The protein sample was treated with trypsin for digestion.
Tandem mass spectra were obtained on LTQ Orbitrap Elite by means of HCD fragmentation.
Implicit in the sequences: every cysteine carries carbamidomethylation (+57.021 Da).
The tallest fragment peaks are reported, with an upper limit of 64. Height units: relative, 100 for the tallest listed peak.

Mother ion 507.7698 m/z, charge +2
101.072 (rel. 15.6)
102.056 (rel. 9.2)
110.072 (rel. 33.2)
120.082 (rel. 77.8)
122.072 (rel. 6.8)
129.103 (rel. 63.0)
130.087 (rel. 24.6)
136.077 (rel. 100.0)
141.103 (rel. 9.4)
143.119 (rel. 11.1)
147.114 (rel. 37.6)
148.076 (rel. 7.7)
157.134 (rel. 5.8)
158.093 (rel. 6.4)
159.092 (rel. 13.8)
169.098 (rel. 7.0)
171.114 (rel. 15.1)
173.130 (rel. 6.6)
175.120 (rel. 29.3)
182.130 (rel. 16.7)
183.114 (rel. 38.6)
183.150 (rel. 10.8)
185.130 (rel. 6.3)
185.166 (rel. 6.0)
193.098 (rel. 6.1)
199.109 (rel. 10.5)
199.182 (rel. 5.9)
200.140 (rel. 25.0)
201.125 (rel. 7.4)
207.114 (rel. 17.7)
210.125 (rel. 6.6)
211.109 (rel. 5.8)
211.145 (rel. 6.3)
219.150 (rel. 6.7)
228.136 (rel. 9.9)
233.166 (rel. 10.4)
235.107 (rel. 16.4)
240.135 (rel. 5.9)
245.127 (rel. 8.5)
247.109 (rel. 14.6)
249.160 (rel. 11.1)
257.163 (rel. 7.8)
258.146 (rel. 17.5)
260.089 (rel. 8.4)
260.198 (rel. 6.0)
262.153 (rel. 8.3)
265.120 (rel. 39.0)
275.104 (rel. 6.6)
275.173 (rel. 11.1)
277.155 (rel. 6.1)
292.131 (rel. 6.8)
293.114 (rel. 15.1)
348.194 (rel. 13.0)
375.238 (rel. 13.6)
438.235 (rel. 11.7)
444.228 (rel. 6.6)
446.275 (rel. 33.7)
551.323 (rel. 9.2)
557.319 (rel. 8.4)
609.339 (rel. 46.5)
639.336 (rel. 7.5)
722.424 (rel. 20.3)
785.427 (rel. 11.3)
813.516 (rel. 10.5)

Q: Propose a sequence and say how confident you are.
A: EYIYAISR (99%)

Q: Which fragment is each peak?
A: a(1) = 102.06, immonium Y = 136.08, y(1)-NH3 = 158.09, y(1) = 175.12, y(2)-NH3 = 245.13, y(2) = 262.15, a(2) = 265.12, b(2)-H2O = 275.10, b(2) = 293.11, int IYA = 348.19, y(3) = 375.24, y(4) = 446.28, y(5) = 609.34, y(6) = 722.42